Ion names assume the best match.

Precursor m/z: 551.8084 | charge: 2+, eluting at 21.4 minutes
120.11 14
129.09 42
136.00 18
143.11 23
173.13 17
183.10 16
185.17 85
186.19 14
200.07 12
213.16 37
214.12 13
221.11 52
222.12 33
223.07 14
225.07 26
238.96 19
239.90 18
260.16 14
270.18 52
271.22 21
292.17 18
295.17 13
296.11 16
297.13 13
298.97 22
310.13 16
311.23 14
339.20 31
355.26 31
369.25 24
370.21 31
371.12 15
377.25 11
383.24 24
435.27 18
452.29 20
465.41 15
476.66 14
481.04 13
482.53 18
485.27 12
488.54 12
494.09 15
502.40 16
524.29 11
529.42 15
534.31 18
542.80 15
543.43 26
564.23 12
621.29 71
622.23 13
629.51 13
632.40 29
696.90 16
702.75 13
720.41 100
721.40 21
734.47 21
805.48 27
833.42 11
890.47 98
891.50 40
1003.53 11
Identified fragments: {"129.09": "y1-18", "185.17": "a2", "213.16": "b2", "270.18": "b3", "355.26": "a4", "383.24": "b4", "435.27": "y5", "502.40": "y11^2", "542.80": "p-18^2", "564.23": "y6", "621.29": "y7", "622.23": "y7+i", "720.41": "y8", "721.40": "y8+i", "833.42": "y9", "890.47": "y10", "891.50": "y10+i", "1003.53": "y11"}
Possible sequences:
1. VLGIVGESGSGK, probability 99%
Modifications: none
Molecular formula: C47H83N13O17
Backbone bonds with an ion: 7 of 11
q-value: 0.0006
Protein: Oligopeptide/dipeptide ABC transporter, ATPase subunit (Ccel_0046, B8I3V7)
Organism: Ruminiclostridium cellulolyticum
Measured neutral mass: 1101.602 Da
Residues whose order the peaks leave open: S8-K12

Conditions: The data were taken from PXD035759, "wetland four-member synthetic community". The sample: organism: Ruminiclostridium cellulolyticum + Desulfovibrio vulgaris + Methanospirillum hungatei + Methanosaeta concilii; strain: H10 + Hildenborough + JF-1 + GP6; material: cells (quad-culture cell pellet); medium: modified VM medium with 10 g/L cellulose. Proteolytic enzyme: trypsin. Tandem mass spectra were obtained on LTQ Orbitrap Elite by means of HCD fragmentation. Fragment masses are of low resolution, good to about 0.5 m/z.